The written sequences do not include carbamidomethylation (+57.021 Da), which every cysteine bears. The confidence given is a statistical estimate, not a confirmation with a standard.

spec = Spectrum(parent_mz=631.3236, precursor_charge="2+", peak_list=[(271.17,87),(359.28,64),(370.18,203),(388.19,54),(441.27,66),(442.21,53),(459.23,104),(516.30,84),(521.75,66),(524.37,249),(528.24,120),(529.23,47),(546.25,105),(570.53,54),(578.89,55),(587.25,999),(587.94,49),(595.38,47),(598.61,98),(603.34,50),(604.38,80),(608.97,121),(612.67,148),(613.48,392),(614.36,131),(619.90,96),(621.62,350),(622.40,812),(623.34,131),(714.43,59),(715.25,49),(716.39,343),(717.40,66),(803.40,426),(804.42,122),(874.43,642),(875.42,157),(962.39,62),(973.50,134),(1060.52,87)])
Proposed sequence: NSSVASPTANSVK (good, 90%)
Modifications: none; Molecular formula: C51H88N16O21; Theoretical neutral mass: 1260.6310 Da; Matched intensity: 51%; Bonds covered: 5 of 12; Order not shown by the fragments: N1-S2, P7-K13
Fragment annotation: precursor-18^2+ = 622.40; y9 = 874.43; y8 = 803.40; y7 = 716.39; b4-18 = 370.18; y9 isotope = 875.42; y10 = 973.50; y8 isotope = 804.42; b6-18 = 528.24; b6 = 546.25; b5 = 459.23; y11 = 1060.52; b3-18 = 271.17; b5-18 = 441.27; y11-18^2+ = 521.75; y7 isotope = 717.40; b4 = 388.19

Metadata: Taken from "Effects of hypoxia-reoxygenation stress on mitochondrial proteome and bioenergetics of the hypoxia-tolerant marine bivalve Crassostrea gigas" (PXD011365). Species of origin: Magallana gigas. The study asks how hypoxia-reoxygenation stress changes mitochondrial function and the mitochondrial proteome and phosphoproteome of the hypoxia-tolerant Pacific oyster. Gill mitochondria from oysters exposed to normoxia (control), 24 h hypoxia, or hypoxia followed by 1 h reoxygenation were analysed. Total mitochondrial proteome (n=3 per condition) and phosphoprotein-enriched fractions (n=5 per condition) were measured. Experimental condition: material: gill mitochondria; extract: phosphoprotein-enriched mitochondrial proteins. Peptides were generated by digestion with trypsin. MS2 resolution: low (0.5 m/z tolerance).